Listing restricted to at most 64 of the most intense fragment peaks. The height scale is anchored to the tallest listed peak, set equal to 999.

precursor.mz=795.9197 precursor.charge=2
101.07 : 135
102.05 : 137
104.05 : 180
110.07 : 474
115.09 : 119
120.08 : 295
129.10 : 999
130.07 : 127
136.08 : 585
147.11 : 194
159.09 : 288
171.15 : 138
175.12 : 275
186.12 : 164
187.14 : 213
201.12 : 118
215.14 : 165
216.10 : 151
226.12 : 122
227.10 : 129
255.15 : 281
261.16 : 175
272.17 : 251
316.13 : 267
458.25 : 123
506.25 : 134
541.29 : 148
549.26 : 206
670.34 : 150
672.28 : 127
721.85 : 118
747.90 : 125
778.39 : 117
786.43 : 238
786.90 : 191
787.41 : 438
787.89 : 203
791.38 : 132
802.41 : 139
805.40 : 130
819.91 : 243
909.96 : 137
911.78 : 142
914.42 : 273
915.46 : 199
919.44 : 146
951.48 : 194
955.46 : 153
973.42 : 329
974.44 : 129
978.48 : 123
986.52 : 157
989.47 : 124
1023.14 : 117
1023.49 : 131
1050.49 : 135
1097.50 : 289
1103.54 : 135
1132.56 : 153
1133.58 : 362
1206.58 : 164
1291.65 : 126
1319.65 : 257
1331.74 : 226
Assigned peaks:
* 175.12 = y1
* 272.17 = y2
* 786.43 = y7
* 915.46 = y8
* 986.52 = y9
* 1133.58 = y10
* 458.25 = b4
* 805.40 = b7
* 919.44 = b8
* 1050.49 = b9
* 1206.58 = b11
* 1319.65 = b12
* 255.15 = y2-NH3
* 786.90 = p-H2O 2+
* 787.41 = p-NH3 2+
* 102.05 = Imm-E
* 104.05 = Imm-M
* 120.08 = Imm-F
Match: MAVRFAENMVGLPR (near certain)
Mods: none; Chemical formula: C69H115N21O18S2; Monoisotopic mass: 1589.8170 Da; Mass error: +4.9 ppm; Matched intensity: 30%; Bonds covered: 9 of 13; Taxon: Akkermansia muciniphila; Observed mass: 1589.825 Da; Order not fixed by the main ion series: M1-R4, V10-G11

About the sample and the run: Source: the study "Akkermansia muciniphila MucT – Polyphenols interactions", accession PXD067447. Biological source: Akkermansia muciniphila ATCC BAA-835. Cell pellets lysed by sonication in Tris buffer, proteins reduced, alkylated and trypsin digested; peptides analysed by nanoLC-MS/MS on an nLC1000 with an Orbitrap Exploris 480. The sample: strain: MucT (ATCC BAA-835); material: cells; medium: basal medium; treatment: vehicle control; time: 21 h. Digestion was done with trypsin. Acquisition: HCD on Orbitrap Exploris 480.